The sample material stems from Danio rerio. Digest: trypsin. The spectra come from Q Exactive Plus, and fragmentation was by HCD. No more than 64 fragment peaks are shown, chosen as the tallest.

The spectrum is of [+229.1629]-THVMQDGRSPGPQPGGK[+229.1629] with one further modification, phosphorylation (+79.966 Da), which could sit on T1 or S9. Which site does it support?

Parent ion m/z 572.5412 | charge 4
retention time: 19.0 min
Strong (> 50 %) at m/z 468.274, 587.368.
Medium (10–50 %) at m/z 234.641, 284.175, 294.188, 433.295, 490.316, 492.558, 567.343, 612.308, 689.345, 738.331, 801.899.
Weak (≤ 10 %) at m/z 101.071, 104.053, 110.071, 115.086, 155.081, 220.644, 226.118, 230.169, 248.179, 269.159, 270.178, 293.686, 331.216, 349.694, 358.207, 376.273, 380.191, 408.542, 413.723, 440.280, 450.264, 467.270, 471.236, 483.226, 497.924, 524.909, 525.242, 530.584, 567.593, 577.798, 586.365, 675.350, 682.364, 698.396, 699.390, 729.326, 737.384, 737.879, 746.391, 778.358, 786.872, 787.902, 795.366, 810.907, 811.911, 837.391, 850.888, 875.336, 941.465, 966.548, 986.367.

S9 bears the modification, and the peptide is [+229.1629]-THVMQDGRS[+79.9663]PGPQPGGK[+229.1629]. The ion evidence from b3 2+ at 284.175, b2 at 468.274 and b3 at 567.343 matches a modified S9 and not a modification on T1.

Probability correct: 99%
Ion assignments: 101.07 [imm Q] | 104.05 [imm M] | 110.07 [imm H] | 155.08 [int(PG)] | 226.12 [int(PQ)] | 230.17 [intact tag] | 234.64 [b2 2+] | 284.18 [b3 2+] | 294.19 [y4 2+] | 331.22 [b1] | 349.69 [b4 2+] | 376.27 [y1] | 380.19 [int(PGPQ)] | 413.72 [b5 2+] | 433.30 [y2] | 440.28 [a2] | 450.26 [b2-H2O] | 468.27 [b2] | 471.24 [b6 2+] | 490.32 [y3] | 492.56 [b11 3+] | 524.91 [b12 3+] | 525.24 [b12 3+ isotope] | 567.34 [b3] | 567.59 [b13 3+] | 577.80 [b8 2+] | 587.37 [y4] | 612.31 [b9-H3PO4 2+] | 682.36 [y12-H3PO4 2+] | 689.35 [b11-H3PO4 2+] | 729.33 [b11-H2O 2+] | 738.33 [b11 2+] | 746.39 [y13-H3PO4 2+] | 801.90 [b13-H3PO4 2+] | 811.91 [y14-H3PO4 2+] | 850.89 [b13 2+] | 941.47 [b6] | 966.55 [y8]